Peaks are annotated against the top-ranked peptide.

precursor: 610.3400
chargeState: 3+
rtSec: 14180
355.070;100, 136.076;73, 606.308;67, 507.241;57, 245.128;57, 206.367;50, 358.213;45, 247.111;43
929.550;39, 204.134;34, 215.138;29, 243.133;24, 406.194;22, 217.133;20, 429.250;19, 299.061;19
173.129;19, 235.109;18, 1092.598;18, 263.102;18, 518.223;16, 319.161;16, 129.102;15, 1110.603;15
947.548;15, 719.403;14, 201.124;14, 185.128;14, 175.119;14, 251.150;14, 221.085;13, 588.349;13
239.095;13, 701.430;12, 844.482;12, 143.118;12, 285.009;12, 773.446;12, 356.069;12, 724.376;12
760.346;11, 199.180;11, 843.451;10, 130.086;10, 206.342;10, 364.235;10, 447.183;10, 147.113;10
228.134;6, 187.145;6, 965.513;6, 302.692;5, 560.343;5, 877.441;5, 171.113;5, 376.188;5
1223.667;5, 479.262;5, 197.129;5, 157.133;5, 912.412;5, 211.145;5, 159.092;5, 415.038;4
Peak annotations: y1 (147.11) | y2 (204.13) | y3 (319.16) | y4 (406.19) | y5 (507.24) | y6 (606.31) | y7 (719.40) | y11 (1223.67) | b2 (243.13) | b8 (947.55) | b9 (1110.60) | y1-H2O (129.10) | y1-NH3 (130.09) | b5-H2O (588.35) | b6-H2O (701.43) | b8-H2O (929.55) | b9-H2O (1092.60) | a2 (215.14) | internal LLH (364.24) | internal HLID (479.26) | Y immonium (136.08)
Hits:
1. ELLLHLIDYLVTSDGK (0.99)
Formula: C84H137N19O26 | Precursor mass error: -0.0 ppm | Bonds covered: 10 of 15 | Protein match: Carboxypeptidase M (CPM, P14384) | Order taken from the database: E1-L2, L3-H5, L6-D8

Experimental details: Organism(s): Homo sapiens. Cells lysed in SDS buffer, briefly run on NuPAGE gel, in-gel trypsin digestion; nanoACQUITY UPLC BEH C18 245 min gradient, Q Exactive Plus or HF, top-20 DDA; MaxQuant LFQ. The sample: strain: OVISE; material: cultured cells; genotype: ARID1A mutant with tet-inducible wild-type ARID1A; treatment: vehicle (DMSO); time: 96 h; medium: RPMI 1640 with 10% fetal calf serum. Proteolytic enzyme: trypsin. Fragmentation technique: HCD.